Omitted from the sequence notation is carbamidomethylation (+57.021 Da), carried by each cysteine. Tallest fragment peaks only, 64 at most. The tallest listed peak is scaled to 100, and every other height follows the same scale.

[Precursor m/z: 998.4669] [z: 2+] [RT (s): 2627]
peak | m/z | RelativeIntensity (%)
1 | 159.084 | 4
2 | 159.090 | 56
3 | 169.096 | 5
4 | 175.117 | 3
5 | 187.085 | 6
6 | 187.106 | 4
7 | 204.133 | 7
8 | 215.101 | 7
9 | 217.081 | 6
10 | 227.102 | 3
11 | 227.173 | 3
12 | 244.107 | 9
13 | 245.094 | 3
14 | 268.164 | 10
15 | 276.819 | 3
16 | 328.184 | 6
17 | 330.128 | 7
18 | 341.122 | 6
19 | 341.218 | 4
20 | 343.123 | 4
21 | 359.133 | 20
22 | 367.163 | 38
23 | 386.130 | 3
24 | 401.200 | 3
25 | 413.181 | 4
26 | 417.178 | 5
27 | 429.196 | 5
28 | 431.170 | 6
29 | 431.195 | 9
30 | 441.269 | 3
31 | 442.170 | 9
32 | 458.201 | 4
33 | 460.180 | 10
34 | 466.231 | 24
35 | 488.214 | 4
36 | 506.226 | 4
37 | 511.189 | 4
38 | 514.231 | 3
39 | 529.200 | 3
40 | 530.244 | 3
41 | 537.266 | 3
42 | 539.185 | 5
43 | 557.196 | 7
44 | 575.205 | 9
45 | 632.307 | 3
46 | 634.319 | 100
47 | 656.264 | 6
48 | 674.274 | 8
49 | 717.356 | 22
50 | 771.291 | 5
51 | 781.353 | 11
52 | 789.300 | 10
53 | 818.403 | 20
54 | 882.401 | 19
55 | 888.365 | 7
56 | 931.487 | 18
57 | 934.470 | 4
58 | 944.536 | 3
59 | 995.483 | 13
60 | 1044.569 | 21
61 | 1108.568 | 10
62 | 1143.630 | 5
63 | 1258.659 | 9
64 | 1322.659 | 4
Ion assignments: y2 at 204.133, y3 at 367.163, y4 at 466.231, y5 at 537.266, y6 at 634.319, y7 at 781.353, y8 at 882.401, y9 at 995.483, y10 at 1108.568, y12 at 1322.659, b3 at 359.133, b4 at 460.180, b5 at 575.205, b6 at 674.274, b7 at 789.300, b8 at 888.365, y2-NH3 at 187.106, y7-CH4SO at 717.356, y8-CH4SO at 818.403, y9-CH4SO at 931.487, y10-CH4SO at 1044.569, y11-CH4SO at 1143.630, y12-CH4SO at 1258.659, b3-H2O at 341.122, b4-H2O at 442.170, b5-H2O at 557.196, b6-H2O at 656.264, b7-H2O at 771.291, internal PA at 169.096, internal DV at 215.101, internal TD at 217.081, internal II at 227.173, internal GW at 244.107, internal M(+15.99)P at 245.094, internal PAV at 268.164, internal DVI at 328.184, internal DVD at 330.128, internal TM(+15.99)PA at 417.178, internal DVDV at 429.196, internal PAVM(+31.99) at 431.195, internal DVII at 441.269, internal PAVM(+31.99)G at 488.214, imm(W) at 159.090
Likeliest peptide: DGWTDVDVIITM(+15.99)PAVM(+31.99)GK (strong, 90%)
Mods: oxidation on M12 and dioxidation on M16 | Molecular formula: C86H138N20O30S2 | Monoisotopic mass: 1994.9329 Da | Precursor mass error: -6.8 ppm | Explained intensity: 88% | Bond coverage: 14 of 17 | From protein: Large ribosomal subunit protein uL1 (rplA, A5FIJ0) | Taxon: Flavobacterium johnsoniae | Measured neutral mass: 1994.919 Da | Order taken from the database: D1-W3, G17-K18

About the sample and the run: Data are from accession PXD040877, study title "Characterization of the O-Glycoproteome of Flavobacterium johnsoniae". Organism: Flavobacterium johnsoniae UW101. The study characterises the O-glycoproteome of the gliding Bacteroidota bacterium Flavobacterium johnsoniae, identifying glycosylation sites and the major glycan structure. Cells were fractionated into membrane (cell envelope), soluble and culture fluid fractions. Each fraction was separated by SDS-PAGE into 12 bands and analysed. Recorded for this sample: strain: UW101; material: soluble fraction; extract: SDS-PAGE gel bands, trypsin digest. Protein digestion was performed with trypsin. Measurements were performed with Orbitrap Fusion Lumos as the instrument.